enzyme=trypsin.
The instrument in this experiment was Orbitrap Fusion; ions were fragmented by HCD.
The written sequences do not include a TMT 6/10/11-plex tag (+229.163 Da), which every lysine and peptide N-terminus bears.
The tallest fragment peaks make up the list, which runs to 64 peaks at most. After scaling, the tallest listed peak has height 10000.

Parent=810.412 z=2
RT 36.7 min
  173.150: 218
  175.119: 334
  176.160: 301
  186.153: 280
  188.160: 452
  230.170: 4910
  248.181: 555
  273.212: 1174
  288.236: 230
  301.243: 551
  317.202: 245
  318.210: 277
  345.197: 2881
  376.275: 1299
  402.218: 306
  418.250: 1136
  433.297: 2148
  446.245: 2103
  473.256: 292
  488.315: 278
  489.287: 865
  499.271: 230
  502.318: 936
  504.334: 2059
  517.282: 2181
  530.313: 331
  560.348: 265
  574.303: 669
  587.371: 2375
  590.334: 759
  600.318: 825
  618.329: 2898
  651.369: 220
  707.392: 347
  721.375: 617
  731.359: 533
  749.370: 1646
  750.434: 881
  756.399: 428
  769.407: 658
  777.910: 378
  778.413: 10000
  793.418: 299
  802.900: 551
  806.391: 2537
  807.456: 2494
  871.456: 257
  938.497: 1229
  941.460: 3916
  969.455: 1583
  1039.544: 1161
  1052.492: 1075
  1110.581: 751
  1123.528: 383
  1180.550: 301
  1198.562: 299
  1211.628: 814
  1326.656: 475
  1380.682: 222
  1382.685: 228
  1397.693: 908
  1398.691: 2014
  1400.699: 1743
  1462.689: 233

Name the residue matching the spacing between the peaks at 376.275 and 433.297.
The peaks are 57.022 apart, matching glycine (G) with residue mass 57.021.

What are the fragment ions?
376.275 [y_1 +K] | 433.297 [y_2 +G] | 504.334 [y_3 +A] | 651.369 [y_4 +M[Oxidation]] | 871.456 [y_6 +GY] | 345.197 [b_1 +D] | 446.245 [b_2 +T] | 517.282 [b_3 +A] | 618.329 [b_4 +T] | 749.370 [b_5 +M] | 806.391 [b_6 +G] | 969.455 [b_7 +Y] | 587.371 [y_4-64] | 750.434 [y_5-64] | 807.456 [y_6-64] | 938.497 [y_7-64] | 1039.544 [y_8-64] | 1110.581 [y_9-64] | 1211.628 [y_10-64] | 499.271 [b_3-18] | 600.318 [b_4-18] | 731.359 [b_5-18] | 1052.492 [b_8-64] | 1123.528 [b_9-64] | 1180.550 [b_10-64] | 317.202 [a_1] | 418.250 [a_2] | 489.287 [a_3] | 590.334 [a_4] | 721.375 [a_5] | 941.460 [a_7] | 778.413 [parent-64^2] | 230.170 [intact tag]

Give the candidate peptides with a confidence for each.
* DTATMGYM[Oxidation]AGK (prob. 99%)

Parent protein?
Heat shock protein 83 (Hsp83, P02828), residues 606 to 616.

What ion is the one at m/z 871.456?
The ion y_6 gives the peak at m/z 871.456; it corresponds to the last 6 residues (GYMAGK), charge 1+.

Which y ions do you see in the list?
y1, y2, y3, y4 and y6.